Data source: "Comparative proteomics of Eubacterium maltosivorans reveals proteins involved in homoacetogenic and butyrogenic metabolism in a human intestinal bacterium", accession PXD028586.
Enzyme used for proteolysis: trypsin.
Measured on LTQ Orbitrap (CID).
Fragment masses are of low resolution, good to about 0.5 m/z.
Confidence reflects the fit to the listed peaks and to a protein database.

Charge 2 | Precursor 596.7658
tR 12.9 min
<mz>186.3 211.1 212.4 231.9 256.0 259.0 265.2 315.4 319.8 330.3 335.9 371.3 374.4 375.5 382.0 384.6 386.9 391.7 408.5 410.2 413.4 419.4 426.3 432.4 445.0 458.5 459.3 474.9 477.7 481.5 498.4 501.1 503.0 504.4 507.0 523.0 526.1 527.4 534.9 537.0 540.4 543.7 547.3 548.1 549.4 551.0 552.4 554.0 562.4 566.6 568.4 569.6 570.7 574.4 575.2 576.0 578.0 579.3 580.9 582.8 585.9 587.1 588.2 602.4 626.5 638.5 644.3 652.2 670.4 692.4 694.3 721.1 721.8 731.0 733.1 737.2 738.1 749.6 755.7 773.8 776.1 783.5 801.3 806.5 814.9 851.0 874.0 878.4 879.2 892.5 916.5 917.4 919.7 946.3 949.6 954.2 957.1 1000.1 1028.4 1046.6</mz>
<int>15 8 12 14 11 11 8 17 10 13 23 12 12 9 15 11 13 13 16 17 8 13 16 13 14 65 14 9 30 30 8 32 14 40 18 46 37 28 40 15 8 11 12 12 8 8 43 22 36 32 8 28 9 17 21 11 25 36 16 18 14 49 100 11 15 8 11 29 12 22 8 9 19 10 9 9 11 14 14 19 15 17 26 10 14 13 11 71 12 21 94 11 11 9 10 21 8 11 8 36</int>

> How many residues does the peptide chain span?
Residue count: 10.

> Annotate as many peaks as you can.
y3 (315.4), y5 (501.1), y6 (638.5), y7 (801.3), y8 (916.5), b5 (692.4), b7 (878.4), b9 (1046.6), parent-H2O^2+ (588.2), b7 13C (879.2), y8 13C (917.4)

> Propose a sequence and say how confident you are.
1. FEDYHGEPAK	0.99